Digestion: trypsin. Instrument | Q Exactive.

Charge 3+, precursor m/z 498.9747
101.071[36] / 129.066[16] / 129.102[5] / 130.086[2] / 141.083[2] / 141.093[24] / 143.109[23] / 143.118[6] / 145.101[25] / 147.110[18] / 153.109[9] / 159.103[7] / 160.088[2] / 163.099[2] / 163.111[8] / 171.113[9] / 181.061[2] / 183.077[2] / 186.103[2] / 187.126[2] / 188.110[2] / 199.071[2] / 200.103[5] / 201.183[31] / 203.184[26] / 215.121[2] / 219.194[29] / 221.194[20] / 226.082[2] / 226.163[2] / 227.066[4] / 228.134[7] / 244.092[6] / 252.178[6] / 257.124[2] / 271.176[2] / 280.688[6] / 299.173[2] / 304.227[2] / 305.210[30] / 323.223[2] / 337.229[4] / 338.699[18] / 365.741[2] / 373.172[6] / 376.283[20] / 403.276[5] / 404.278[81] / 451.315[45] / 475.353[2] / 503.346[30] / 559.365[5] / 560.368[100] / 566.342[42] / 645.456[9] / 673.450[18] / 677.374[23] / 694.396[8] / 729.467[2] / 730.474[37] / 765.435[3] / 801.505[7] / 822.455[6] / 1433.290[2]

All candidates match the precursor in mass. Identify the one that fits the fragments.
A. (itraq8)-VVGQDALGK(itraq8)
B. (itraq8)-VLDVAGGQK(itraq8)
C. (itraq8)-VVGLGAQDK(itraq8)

Answer C: (itraq8)-VVGLGAQDK(itraq8). The b and y ions that match come to 5 for A, 3 for B and 12 for C.

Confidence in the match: near certain
Peaks accounted for:
mz,ion
101.071,Imm-Q
129.066,GA internal
143.118,GL-CO internal
171.113,GL internal
200.103,AQ internal
226.163,y1++
228.134,GLG internal
244.092,QD internal
257.124,GAQ internal
305.210,intact tag
338.699,y3-H2O++
376.283,a1
404.278,b1
451.315,y1
475.353,a2
503.346,b2
560.368,b3
566.342,y2
645.456,a4
673.450,b4
677.374,y3-NH3
694.396,y3
730.474,b5
765.435,y4
801.505,b6
822.455,y5